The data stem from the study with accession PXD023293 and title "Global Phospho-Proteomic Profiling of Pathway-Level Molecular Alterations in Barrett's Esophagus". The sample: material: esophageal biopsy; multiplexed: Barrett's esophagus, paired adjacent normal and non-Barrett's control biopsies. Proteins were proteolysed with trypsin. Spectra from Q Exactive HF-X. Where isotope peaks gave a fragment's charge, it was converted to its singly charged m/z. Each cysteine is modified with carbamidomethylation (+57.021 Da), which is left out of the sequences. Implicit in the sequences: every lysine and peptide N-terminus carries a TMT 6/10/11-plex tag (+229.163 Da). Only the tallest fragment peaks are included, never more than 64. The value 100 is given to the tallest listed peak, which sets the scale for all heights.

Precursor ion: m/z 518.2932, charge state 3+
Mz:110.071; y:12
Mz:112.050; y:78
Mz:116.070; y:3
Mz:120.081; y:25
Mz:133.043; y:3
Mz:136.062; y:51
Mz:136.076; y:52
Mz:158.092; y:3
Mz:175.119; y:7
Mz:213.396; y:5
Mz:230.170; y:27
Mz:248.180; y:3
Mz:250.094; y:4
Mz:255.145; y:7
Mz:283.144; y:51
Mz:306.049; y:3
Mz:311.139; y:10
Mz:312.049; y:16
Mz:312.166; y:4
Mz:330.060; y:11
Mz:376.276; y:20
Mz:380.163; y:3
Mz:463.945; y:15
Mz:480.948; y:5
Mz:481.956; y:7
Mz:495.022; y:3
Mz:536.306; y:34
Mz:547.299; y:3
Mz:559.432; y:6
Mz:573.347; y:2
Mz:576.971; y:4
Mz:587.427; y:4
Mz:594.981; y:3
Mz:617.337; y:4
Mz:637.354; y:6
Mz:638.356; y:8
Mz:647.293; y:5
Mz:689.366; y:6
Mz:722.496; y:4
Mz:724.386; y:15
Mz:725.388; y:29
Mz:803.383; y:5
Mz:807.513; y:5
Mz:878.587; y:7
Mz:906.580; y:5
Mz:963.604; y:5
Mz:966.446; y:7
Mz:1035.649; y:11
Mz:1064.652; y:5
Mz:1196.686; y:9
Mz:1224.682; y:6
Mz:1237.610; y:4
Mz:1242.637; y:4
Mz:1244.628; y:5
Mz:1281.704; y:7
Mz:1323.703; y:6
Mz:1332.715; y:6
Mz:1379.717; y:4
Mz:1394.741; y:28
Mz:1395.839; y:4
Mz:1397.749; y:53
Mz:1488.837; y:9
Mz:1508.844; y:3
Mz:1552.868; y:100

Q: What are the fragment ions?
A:
- y1+, 175.119
- y6+, 647.293
- y8+, 803.383
- y9+, 966.446
- b1+, 587.427
- b3+, 807.513
- b4+, 906.580
- b5+, 963.604
- b6+, 1064.652
- b7+, 1224.682
- b8+, 1281.704
- y1-NH3+, 158.092
- y2-NH3+, 255.145
- y3-NH3+, 312.166
- a1+, 559.432
- a2+, 722.496
- a4+, 878.587
- a7+, 1196.686
- precursor+, 1552.868
- imm. C(cam), 133.043
- imm. Y, 136.076
- tag ion, 230.170

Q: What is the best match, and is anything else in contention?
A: KYGVGTCGPR [0.99]

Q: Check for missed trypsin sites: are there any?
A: Number missed: 1, directly after K1.